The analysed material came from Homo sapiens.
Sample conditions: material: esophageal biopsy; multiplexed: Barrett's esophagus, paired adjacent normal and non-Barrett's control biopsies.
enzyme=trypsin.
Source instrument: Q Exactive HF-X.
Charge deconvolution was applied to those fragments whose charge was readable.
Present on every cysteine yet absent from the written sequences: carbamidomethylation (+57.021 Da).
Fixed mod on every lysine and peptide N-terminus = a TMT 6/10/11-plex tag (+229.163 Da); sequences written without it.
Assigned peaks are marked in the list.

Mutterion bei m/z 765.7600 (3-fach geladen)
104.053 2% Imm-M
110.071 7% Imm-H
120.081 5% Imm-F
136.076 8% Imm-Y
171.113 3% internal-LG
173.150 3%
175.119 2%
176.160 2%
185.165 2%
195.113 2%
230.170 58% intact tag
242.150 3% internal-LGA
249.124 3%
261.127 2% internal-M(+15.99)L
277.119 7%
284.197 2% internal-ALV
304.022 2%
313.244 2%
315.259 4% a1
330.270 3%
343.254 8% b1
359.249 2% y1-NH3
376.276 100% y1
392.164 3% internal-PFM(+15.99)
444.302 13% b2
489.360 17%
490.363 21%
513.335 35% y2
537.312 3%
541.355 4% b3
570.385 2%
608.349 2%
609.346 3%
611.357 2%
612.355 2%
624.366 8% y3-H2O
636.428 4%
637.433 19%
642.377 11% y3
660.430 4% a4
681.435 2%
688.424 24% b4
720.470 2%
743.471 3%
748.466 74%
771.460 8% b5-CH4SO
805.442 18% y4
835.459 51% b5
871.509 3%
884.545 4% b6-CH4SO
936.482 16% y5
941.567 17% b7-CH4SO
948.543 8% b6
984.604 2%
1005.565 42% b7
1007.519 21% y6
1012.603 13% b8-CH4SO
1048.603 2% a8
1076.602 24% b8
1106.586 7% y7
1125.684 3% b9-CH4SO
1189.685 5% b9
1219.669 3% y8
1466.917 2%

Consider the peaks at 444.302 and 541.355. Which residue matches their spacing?
Difference 97.053, in line with proline (P) (residue mass 97.053).

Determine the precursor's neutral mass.
2294.258 Da, found by subtracting 1.00728 from the m/z and multiplying the difference by 3.

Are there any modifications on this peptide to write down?
Yes, modified as follows: oxidation on M5.

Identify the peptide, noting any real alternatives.
LTPFM(+15.99)LGALVAMYEHK [near certain]

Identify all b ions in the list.
b1, b2, b3, b4, b5, b6, b7, b8 and b9.